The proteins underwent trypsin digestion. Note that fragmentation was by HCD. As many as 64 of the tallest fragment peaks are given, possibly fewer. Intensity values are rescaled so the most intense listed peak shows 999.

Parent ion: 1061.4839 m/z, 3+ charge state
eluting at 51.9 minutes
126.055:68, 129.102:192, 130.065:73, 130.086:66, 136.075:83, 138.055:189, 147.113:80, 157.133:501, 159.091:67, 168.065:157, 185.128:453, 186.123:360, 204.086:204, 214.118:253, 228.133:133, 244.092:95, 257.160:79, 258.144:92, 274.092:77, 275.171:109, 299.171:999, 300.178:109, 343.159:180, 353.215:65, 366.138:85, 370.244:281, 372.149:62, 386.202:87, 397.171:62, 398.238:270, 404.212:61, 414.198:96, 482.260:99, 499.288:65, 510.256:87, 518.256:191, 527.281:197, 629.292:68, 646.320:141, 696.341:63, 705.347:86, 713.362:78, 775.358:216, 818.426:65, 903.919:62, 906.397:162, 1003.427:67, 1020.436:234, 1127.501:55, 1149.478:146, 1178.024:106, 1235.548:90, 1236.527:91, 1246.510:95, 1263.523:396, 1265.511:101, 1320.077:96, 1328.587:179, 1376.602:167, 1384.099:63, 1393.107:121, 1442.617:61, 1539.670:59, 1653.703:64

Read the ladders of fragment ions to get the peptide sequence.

In neutral form, the 3+ precursor at m/z 1061.4839 has a mass of 3181.430 Da.

The y ions, taken from the C-terminus, build up from water plus a proton (19.018):
y1 147.113: +128.095 = K
y2 275.171: +128.058 = Q
y3 404.212: +129.041 = E
y4 518.256: +114.044 = N
y5 646.320: +128.064 = Q
y6 775.358: +129.038 = E
y7 906.397: +131.039 = M
y8 1020.436: +114.039 = N
y9 1149.478: +129.042 = E
y10 1263.523: +114.045 = N
y11 1376.602: +113.079 = L/I
y12 1539.670: +163.068 = Y
y13 1653.703: +114.033 = N
Step from the last y ion to MH+: 1528.73 = a gap (residues unknown)

b ladder as read from the N-terminus, with a proton (1.007) as the base:
b2 185.128: +184.121 = perhaps A + L/I (order unknown)
b3 299.171: +114.043 = N
b4 398.238: +99.067 = V
b5 527.281: +129.043 = E
b6 713.362: +186.081 = W

Joining the ladders at b 713.362 and y 1653.703: 816.38 = a gap (residues unknown)

These singly charged ions give only part of the sequence: {184.121}NVEW{816.38}NYLNENMEQNEQK. Read L as L or I.

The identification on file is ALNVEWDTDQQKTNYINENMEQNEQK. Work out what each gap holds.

184.121 = AL (calculated 184.121)
816.38 = DTDQQKT (calculated 816.361)
Calculated mass 3181.426 Da; observed 3181.430 Da.

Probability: 0.99
Fragment ions:
mz,ion
147.113,y1
275.171,y2
404.212,y3
518.256,y4
646.320,y5
775.358,y6
906.397,y7
1020.436,y8
1149.478,y9
1263.523,y10
1376.602,y11
1539.670,y12
1653.703,y13
1127.501,y18²⁺
1178.024,y19²⁺
1235.548,y20²⁺
1328.587,y21²⁺
1393.107,y22²⁺
1442.617,y23²⁺
185.128,b2
299.171,b3
398.238,b4
527.281,b5
713.362,b6
903.919,b15²⁺
129.102,y1-H2O
130.086,y1-NH3
257.160,y2-H2O
258.144,y2-NH3
386.202,y3-H2O
629.292,y5-NH3
1246.510,y10-NH3
1320.077,y21-NH3²⁺
1384.099,y22-H2O²⁺
510.256,b5-NH3
696.341,b6-NH3
157.133,a2
370.244,a4
499.288,a5
186.123,NV-CO internal
214.118,NV internal
228.133,LN internal
244.092,DQ internal
343.159,NVE internal
372.149,DQQ internal
136.075,Y immonium
159.091,W immonium